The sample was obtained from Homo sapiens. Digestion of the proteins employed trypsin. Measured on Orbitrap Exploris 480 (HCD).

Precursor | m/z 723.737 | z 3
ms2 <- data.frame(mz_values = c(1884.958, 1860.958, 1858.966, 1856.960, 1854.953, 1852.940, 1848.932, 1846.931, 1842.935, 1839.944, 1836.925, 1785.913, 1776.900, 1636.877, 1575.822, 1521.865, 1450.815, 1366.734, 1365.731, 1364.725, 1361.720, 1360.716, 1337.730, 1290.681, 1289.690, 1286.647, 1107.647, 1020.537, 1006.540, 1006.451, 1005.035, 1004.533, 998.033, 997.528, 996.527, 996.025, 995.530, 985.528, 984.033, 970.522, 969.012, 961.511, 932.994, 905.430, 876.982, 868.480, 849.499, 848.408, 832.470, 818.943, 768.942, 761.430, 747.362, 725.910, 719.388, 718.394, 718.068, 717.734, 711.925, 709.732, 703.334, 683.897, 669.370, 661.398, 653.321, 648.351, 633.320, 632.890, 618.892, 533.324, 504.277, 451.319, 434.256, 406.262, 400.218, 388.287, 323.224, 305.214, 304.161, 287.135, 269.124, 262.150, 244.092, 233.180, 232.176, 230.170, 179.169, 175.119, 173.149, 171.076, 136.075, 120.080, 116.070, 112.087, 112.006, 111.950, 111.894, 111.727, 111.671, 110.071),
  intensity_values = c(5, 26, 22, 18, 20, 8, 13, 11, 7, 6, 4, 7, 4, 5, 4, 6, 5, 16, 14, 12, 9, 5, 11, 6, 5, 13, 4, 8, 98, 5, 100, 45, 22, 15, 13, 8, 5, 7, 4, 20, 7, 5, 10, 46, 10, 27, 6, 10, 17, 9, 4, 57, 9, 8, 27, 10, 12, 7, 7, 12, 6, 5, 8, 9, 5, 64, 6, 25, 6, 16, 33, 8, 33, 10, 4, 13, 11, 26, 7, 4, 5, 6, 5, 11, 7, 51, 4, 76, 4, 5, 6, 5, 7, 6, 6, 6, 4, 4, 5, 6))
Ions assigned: 112.087 imm. R-NH3 | 175.119 y1 | 244.092 int NE | 287.135 y2-NH3 | 304.161 y2 | 305.214 whole tag | 400.218 y3-NH3 | 406.262 a1 | 434.256 b1 | 504.277 y4 | 533.324 b2 | 632.890 b6++ | 633.320 y5 | 648.351 b3 | 661.398 b7++ | 669.370 y9++ | 711.925 b8++ | 717.734 precursor-H2O+++ | 718.068 precursor-H2O+++ isotope | 719.388 b4 | 725.910 y10++ | 747.362 y6 | 761.430 y11++ | 768.942 b9++ | 818.943 y12++ | 832.470 b5 | 848.408 y7 | 868.480 y13++ | 876.982 b11++ | 905.430 y8 | 1337.730 y9 | 1450.815 y10 | 1636.877 y12
Possible peptides:
* (+304.21)-EVDALK(+304.21)GTNESLER (secure)
Modified residues: a TMTpro tag on the N-terminus and a TMTpro tag on K6; Bonds covered: 13 of 13; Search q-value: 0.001; Taxon: Homo sapiens; Measured neutral mass: 2168.189 Da; Order taken from the database: none